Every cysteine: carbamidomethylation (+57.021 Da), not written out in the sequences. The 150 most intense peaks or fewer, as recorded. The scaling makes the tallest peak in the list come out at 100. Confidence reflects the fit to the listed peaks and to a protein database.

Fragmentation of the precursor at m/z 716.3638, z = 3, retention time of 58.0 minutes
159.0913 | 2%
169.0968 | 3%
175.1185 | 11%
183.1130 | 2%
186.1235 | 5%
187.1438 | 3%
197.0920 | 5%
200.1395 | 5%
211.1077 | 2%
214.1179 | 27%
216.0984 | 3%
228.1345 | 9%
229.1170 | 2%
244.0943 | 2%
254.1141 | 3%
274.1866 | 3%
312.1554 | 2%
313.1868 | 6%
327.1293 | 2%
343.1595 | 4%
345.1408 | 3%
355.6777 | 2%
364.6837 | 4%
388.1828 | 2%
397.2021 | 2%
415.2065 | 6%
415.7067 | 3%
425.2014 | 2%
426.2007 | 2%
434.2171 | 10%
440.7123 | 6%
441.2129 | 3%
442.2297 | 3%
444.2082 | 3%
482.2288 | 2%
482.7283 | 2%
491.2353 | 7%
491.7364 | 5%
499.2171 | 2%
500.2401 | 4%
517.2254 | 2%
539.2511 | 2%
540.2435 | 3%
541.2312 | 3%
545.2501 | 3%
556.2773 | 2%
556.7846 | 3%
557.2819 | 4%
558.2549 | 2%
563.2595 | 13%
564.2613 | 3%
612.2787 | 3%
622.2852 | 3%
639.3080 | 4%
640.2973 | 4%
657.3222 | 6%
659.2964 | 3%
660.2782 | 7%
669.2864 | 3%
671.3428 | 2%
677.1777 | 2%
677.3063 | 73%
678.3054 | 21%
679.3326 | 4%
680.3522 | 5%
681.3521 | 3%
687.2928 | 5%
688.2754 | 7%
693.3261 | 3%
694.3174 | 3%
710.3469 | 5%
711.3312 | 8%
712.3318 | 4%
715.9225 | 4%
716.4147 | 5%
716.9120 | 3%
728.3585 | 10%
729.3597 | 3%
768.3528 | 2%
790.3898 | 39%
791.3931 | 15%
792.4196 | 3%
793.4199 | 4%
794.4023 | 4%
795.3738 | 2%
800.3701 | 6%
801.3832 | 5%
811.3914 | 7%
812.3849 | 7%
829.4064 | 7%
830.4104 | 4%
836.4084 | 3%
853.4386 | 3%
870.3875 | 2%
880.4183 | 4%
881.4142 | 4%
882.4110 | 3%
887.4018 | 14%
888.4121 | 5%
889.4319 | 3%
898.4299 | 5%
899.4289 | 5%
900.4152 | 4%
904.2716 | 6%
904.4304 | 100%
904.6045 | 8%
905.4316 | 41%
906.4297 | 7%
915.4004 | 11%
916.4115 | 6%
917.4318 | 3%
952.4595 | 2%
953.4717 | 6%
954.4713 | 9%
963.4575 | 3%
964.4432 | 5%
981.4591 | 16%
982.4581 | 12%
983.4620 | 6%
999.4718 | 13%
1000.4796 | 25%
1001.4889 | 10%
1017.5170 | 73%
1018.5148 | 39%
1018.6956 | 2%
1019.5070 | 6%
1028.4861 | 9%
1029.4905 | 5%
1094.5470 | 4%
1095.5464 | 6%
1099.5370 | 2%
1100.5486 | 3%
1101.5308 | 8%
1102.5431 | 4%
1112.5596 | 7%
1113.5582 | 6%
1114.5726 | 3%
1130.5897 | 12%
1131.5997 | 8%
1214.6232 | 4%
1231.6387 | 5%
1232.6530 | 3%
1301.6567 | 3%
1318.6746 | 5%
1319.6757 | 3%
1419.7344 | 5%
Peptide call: VNVENTATSTILNINECVR, secure
Modified residues: only the fixed ones
Formula: C88H151N27O33S
Monoisotopic mass: 2146.0688 Da
Precursor mass error: +0.3 ppm
Explained intensity: 68%
Backbone bonds with an ion: 16 of 18
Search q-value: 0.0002
Source protein: Titin (Ttn, A2ASS6)
Location: 22901-22919
Organism: Mus musculus
Marked peaks: 175.1185 (y1), 186.1235 (a2), 197.0920 (b2-NH3), 200.1395 (int LN-CO), 211.1077 (int VE-H2O), 214.1179 (b2), 216.0984 (int NT), 228.1345 (int LN), 229.1170 (int VE), 244.0943 (int EN), 274.1866 (y2), 313.1868 (b3), 327.1293 (int ENT-H2O), 343.1595 (int NVE), 345.1408 (int ENT), 388.1828 (int NTAT), 425.2014 (b4-NH3), 434.2171 (y3), 442.2297 (b4), 444.2082 (y7-NH3^2), 539.2511 (b5-NH3), 545.2501 (y4-H2O), 556.2773 (b5), 557.2819 (y9-NH3^2), 563.2595 (y4), 564.2613 (y4 M+1), 639.3080 (b6-H2O), 640.2973 (b6-NH3), 657.3222 (b6), 659.2964 (y5-H2O), 660.2782 (y5-NH3), 677.3063 (y5), 678.3054 (y5 M+1), 711.3312 (b7-NH3), 712.3318 (b7-NH3 M+1), 728.3585 (b7), 729.3597 (b7 M+1), 790.3898 (y6), 791.3931 (y6 M+1), 811.3914 (b8-H2O), 812.3849 (b8-NH3), 829.4064 (b8), 830.4104 (b8 M+1), 853.4386 (y15^2), 887.4018 (y7-NH3), 888.4121 (y7-NH3 M+1), 898.4299 (b9-H2O), 899.4289 (b9-H2O M+1), 904.4304 (y7), 905.4316 (y7 M+1), 906.4297 (y7 M+2), 999.4718 (b10-H2O), 1000.4796 (y8-NH3), 1001.4889 (y8-NH3 M+1), 1017.5170 (y8), 1018.5148 (y8 M+1), 1112.5596 (b11-H2O), 1113.5582 (b11-H2O M+1), 1214.6232 (y10-NH3), 1231.6387 (y10), 1301.6567 (y11-NH3), 1318.6746 (y11), 1319.6757 (y11 M+1), 1419.7344 (y12)

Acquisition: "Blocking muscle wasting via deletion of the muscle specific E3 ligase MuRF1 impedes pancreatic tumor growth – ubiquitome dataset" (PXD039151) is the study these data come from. The sample material stems from Mus musculus. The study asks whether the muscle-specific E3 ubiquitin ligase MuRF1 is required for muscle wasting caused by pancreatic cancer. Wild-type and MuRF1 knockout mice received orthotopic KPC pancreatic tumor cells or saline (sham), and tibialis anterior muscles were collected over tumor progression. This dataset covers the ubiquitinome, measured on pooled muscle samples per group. Sample details: material: tibialis anterior muscle (pooled); extract: diGly (K-ε-GG) ubiquitin remnant peptide enrichment. Enzyme used for proteolysis: trypsin. Measured on Orbitrap Fusion Lumos (HCD).